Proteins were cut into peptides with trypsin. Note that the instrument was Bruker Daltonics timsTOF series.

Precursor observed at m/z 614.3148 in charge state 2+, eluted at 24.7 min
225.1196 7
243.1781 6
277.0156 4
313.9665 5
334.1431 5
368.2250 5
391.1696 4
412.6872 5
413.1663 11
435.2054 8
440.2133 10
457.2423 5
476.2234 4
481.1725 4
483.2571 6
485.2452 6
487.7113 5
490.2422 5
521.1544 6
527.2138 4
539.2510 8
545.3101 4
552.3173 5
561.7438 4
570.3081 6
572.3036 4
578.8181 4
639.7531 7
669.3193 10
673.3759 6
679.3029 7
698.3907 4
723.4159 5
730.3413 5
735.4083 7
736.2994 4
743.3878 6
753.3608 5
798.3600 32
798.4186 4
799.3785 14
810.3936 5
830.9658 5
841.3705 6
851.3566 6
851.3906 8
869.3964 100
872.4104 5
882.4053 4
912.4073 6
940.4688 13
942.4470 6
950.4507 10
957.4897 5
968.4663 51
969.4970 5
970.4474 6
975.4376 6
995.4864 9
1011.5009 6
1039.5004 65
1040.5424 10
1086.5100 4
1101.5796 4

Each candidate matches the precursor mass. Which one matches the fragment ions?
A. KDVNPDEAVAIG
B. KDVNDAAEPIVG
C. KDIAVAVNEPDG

(A)
Matched b and y ions: 7 for A, 1 for B and 0 for C.

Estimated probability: 99%
Fragment matches: 391.1696 [b7-NH3²⁺] | 413.1663 [internal PDEA] | 435.2054 [b8²⁺] | 440.2133 [b4-NH3] | 457.2423 [b4] | 476.2234 [b9-NH3²⁺] | 669.3193 [b6] | 798.3600 [b7] | 851.3906 [b8-H2O] | 869.3964 [b8] | 940.4688 [a9] | 950.4507 [b9-H2O] | 968.4663 [b9] | 1039.5004 [b10]